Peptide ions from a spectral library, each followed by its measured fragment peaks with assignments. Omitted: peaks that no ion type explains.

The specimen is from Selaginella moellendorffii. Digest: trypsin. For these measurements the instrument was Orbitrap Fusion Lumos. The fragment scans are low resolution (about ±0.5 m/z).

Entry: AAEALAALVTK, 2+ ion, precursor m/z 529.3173
    248.26 ... 14 "y2"
    272.29 ... 7 "b3"
    343.34 ... 17 "b4"
    347.37 ... 29 "y3"
    428.41 ... 11 "a5"
    438.42 ... 15 "b5-H2O"
    449.56 ... 6 "y9-H2O++"
    456.40 ... 56 "b5"
    457.38 ... 11 "b5 isotope"
    458.57 ... 20 "y9++"
    460.51 ... 36 "y4"
    461.45 ... 9 "y4 isotope"
    499.45 ... 10 "a6"
    509.47 ... 8 "b6-H2O"
    520.29 ... 38 "parent-H2O++"
    598.53 ... 35 "b7"
    599.51 ... 11 "b7 isotope"
    602.57 ... 100 "y6"
    603.51 ... 30 "y6 isotope"
    711.59 ... 34 "b8"
    712.56 ... 15 "b8 isotope"
    715.68 ... 50 "y7"
    716.70 ... 16 "y7 isotope"
    786.70 ... 36 "y8"
    787.69 ... 14 "y8 isotope"
    810.64 ... 33 "b9"
    811.63 ... 16 "b9 isotope"
    911.75 ... 14 "b10"
    912.71 ... 8 "b10 isotope"
    915.76 ... 24 "y9"
    916.74 ... 11 "y9 isotope"
Assignment confidence: 99%